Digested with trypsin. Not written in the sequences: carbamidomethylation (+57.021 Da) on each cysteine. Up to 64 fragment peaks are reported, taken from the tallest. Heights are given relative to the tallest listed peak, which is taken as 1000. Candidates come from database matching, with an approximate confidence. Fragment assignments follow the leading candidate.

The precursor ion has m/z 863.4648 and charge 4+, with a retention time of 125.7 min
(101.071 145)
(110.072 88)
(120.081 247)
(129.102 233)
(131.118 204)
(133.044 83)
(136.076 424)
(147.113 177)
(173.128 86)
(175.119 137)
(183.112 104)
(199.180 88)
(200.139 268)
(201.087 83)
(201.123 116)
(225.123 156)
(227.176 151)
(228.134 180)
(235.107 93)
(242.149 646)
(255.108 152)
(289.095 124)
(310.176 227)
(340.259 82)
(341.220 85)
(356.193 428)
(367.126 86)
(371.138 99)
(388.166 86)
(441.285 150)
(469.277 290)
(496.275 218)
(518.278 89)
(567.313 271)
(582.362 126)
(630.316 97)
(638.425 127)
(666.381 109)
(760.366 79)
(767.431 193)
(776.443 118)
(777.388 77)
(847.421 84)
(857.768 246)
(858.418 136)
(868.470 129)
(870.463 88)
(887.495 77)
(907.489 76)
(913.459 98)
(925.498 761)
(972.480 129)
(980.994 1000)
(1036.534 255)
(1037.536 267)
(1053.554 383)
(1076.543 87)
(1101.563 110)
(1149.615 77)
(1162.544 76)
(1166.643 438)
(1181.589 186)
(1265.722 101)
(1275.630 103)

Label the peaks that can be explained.
| m/z | ion |
|---|---|
| 147.113 | y1 +K |
| 310.176 | y2 +Y |
| 496.275 | y4 +SV |
| 567.313 | y5 +A |
| 666.381 | y6 +V |
| 767.431 | y7 +T |
| 868.470 | y8 +T |
| 925.498 | y9 +G |
| 1053.554 | y10 +Q |
| 1166.643 | y11 +L |
| 1265.722 | y12 +V |
| 242.149 | b2 +IQ |
| 356.193 | b3 +N |
| 469.277 | b4 +I |
| 582.362 | b5 +L |
| 913.459 | b8 +SED |
| 129.102 | y1-H2O |
| 907.489 | y9-H2O |
| 1036.534 | y10-NH3 |
| 518.278 | y10-H2O^2+ |
| 1149.615 | y11-NH3 |
| 225.123 | b2-NH3 |
| 441.285 | a4 |
| 173.128 | int. LS-CO |
| 183.112 | int. LS-H2O |
| 199.180 | int. IL-CO |
| 200.139 | int. NI-CO |
| 201.087 | int. AE |
| 201.123 | int. LS |
| 227.176 | int. IL |
| 228.134 | int. NI |
| 235.107 | int. YA |
| 341.220 | int. NIL |
| 638.425 | int. PKITVV |
| 101.071 | Imm-Q |
| 136.076 | Imm-Y |
| 1037.536 | y10-NH3 isotope |

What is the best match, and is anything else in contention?
IQNILSEDPKITVVYAENGTVLQGTTVASVYK (secure)